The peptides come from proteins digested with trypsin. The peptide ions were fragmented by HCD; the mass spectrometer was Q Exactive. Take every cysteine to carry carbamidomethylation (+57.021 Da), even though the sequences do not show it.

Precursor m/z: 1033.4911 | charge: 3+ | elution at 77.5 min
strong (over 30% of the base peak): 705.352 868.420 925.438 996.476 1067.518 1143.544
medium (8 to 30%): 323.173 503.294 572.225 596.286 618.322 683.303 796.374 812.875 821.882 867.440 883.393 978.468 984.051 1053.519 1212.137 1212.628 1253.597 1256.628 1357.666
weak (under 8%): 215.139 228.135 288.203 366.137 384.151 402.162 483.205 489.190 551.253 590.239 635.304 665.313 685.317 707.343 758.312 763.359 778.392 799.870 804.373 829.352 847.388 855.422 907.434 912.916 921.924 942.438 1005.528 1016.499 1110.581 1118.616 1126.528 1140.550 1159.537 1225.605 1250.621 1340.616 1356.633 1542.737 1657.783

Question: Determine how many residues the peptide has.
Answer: The peptide is 28 residues long.

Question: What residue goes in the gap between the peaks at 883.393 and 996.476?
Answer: Spacing 113.083 -> leucine or isoleucine (L/I), residue mass 113.084.

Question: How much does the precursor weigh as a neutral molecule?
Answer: Result 3097.451 Da; calc: (m/z − 1.00728) × 3.

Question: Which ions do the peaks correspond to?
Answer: 288.203 y2 | 503.294 y4 | 618.322 y5 | 705.352 y6 | 868.420 y7 | 925.438 y8 | 1143.544 y10 | 1256.628 y11 | 1357.666 y12 | 1657.783 y15 | 883.393 b8 | 996.476 b9 | 1067.518 b10 | 1253.597 b11 | 907.434 y8-H2O | 978.468 b9-H2O | 1225.605 a11 | 215.139 TL internal | 323.173 PPQ internal | 402.162 TDGQ internal | 483.205 PPQC internal | 596.286 PPQCL internal

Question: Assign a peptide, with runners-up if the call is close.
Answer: AEPPQCLSLAWSTDGQTLFAGYSDNTIR
Confidence: 0.99
Next best: none close

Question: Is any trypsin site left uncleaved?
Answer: None present.